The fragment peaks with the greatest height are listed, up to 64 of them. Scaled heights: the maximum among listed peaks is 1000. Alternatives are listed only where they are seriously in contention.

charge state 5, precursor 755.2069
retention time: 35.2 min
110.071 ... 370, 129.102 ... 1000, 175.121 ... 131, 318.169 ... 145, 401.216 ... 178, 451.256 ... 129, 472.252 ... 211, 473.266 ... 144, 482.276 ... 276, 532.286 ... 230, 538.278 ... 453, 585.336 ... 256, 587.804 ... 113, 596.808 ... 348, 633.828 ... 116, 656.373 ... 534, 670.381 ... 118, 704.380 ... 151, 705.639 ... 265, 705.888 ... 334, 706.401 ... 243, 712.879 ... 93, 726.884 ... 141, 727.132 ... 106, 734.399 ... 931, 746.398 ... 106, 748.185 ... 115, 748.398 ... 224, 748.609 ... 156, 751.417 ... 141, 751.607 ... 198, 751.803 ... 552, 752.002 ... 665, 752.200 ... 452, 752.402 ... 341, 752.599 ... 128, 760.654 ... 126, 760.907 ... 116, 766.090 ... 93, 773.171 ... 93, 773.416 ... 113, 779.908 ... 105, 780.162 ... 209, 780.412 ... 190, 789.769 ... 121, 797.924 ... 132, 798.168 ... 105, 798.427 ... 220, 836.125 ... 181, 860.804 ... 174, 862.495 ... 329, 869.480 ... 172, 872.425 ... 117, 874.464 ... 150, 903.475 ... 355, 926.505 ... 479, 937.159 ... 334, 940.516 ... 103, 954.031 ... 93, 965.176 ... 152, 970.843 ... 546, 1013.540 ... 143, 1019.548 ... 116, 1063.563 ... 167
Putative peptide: SRFFPVKTTSDLFLLRSDAIAVDEHGNVALAPER
Match probability: 99%
Mods: none
Formula: C169H267N47O51
Calculated monoisotopic mass: 3770.9744 Da
Error: +6.3 ppm
Explained intensity: 67%
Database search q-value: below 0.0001
Protein match: UTP--glucose-1-phosphate uridylyltransferase (Amuc_1741, B2UMK3)
Observed mass: 3770.998 Da
Peak labels: 175.121 (y1 +R); 401.216 (y3 +PE); 472.252 (y4 +A); 585.336 (y5 +L); 656.373 (y6 +A); 869.480 (y8 +NV); 926.505 (y9 +G); 1063.563 (y10 +H); 532.286 (y10++); 596.808 (y11++ +E); 798.427 (y22+++); 836.125 (y23+++ +L); 874.464 (y24+++ +D); 903.475 (y25+++ +S); 937.159 (y26+++ +T); 970.843 (y27+++ +T); 1013.540 (y28+++ +K); 538.278 (b4); 318.169 (b5++ +P); 734.399 (b6 +V); 862.495 (b7 +K); 482.276 (b8++ +T); 633.828 (b11++ +TSD); 704.380 (b18+++); 860.804 (b23+++); 587.804 (y11-H2O++); 473.266 (b8-H2O++); 706.401 (a6); 751.607 (precursor-H2O^5); 751.803 (precursor-NH3^5); 110.071 (imm(H)); 752.002 (precursor-NH3^5 iso1); 752.200 (precursor-NH3^5 iso2); 752.402 (precursor-NH3^5 iso3)

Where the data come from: Species of origin: Akkermansia muciniphila ATCC BAA-835. Conditions of this sample: strain: MucT (ATCC BAA-835); material: cells; medium: basal medium; treatment: vehicle control; time: 21 h. Proteins were proteolysed with trypsin. Mass spectrometer Orbitrap Exploris 480, fragmentation HCD.